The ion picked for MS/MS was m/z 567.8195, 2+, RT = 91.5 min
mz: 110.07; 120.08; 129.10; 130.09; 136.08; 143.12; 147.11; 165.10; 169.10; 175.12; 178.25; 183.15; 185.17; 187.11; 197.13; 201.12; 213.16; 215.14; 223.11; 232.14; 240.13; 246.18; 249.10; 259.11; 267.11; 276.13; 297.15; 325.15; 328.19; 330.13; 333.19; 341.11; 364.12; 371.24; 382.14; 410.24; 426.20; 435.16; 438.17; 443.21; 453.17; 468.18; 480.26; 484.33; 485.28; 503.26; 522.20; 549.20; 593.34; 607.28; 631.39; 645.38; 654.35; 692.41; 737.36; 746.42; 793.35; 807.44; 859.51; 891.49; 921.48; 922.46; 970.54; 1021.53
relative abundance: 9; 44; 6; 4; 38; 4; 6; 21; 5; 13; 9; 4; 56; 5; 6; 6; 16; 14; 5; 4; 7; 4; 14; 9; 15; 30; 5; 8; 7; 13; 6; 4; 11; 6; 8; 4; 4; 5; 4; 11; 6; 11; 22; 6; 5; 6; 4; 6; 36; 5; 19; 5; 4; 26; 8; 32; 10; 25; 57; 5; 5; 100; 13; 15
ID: FQIDFIRPV - near certain, 99%
Modified residues: none | Theoretical neutral mass: 1133.6233 Da | Share of listed intensity explained: 27%
Marked peaks: y2 +PV 215.14; y3 +R 371.24; y4 +I 484.33; y5 +F 631.39; y6 +D 746.42; y7 +I 859.51; b2 +FQ 276.13; y2-H2O 197.13; y8-NH3 970.54; y8-H2O++ 485.28; b2-NH3 259.11; imm F 120.08

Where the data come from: The analysed material came from Moorella thermoacetica ATCC 39073. Digestion protease: trypsin. Acquired on Orbitrap Fusion Lumos with HCD.